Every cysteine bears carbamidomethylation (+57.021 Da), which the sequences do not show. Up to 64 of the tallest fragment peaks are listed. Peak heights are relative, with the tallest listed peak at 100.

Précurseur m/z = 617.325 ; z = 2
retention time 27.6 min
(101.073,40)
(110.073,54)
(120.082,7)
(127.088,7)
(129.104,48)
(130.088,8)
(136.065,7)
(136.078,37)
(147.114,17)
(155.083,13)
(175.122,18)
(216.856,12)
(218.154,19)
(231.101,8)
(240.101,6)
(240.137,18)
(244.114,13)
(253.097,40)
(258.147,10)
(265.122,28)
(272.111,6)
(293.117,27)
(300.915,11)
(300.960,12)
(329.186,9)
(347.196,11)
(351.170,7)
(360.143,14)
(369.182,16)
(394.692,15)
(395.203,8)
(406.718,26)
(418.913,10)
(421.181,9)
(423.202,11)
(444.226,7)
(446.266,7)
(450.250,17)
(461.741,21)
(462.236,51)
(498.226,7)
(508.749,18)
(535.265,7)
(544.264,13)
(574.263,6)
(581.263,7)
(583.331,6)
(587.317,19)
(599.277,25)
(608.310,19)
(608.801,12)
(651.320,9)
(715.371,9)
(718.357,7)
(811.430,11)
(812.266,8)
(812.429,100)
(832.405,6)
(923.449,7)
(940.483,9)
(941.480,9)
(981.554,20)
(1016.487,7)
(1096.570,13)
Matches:
#1 HDGIVEHVEAK | 0.99
Modifications: none | Chemical formula: C53H84N16O18 | Share of listed intensity explained: 36% | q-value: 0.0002 | Measured neutral mass: 1232.635 Da | Residues whose order the peaks leave open: G3-I4, V5-E6
Matched peaks: 147.114 (y1); 218.154 (y2); 347.196 (y3); 446.266 (y4); 583.331 (y5); 811.430 (y7); 981.554 (y9); 1096.570 (y10); 253.097 (b2); 423.202 (b4); 651.320 (b6); 394.692 (b7++); 444.226 (b8++); 1016.487 (b9); 508.749 (b9++); 544.264 (b10++); 129.104 (y1-H2O); 130.088 (y1-NH3); 329.186 (y3-H2O); 535.265 (b10-H2O++); 608.310 (p-H2O++); 608.801 (p-NH3++); 110.073 (immonium H)
Further peaks fit a co-eluting peptide: YEQPQHGFAR, 2+, precursor 616.80. Ions: 175.122 (y1); 293.117 (b2); 450.250 (y4); 715.371 (y6); 812.429 (y7); 940.483 (y8)

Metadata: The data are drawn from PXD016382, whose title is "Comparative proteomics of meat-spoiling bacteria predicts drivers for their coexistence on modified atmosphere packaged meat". Sample conditions: material: bacterial cells; medium: meat simulation medium; time: exponential growth phase. Enzymatic digestion was performed using trypsin. The mass spectrometer used was Q Exactive HF-X, with HCD as the fragmentation method.